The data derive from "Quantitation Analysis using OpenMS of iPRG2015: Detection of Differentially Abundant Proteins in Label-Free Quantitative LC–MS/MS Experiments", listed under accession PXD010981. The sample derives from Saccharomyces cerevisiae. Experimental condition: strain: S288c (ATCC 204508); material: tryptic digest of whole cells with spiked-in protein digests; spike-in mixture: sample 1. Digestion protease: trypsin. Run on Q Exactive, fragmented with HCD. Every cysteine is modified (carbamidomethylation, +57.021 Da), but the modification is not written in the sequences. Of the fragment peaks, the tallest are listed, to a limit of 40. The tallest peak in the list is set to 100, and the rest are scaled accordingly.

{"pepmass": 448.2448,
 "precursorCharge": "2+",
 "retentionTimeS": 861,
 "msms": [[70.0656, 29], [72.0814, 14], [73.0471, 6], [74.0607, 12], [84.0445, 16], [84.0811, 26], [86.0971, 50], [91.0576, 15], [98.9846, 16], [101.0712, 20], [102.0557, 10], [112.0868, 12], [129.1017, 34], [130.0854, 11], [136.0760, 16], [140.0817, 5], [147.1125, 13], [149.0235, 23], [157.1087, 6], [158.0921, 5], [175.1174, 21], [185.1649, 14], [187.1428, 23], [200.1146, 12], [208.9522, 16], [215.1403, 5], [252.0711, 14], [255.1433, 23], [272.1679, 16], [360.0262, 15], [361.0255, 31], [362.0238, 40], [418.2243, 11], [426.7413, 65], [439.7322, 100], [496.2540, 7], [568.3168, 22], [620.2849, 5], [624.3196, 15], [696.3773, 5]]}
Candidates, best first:
  (carb)-RQPAQPR, probability 80%
  other, probability 20%
Observed mass: 894.475 Da
Identified fragments:
- immonium P, 70.07
- immonium Q-NH3, 84.04
- immonium Q, 101.07
- immonium R-NH3, 112.09
- y(1)-H2O, 157.11
- y(1)-NH3, 158.09
- y(1), 175.12
- b(1), 200.11
- y(2)-NH3, 255.14
- y(2), 272.17
- precursor-NH3^2+, 439.73
- b(4), 496.25
- y(5), 568.32
- b(5), 624.32
- y(6), 696.38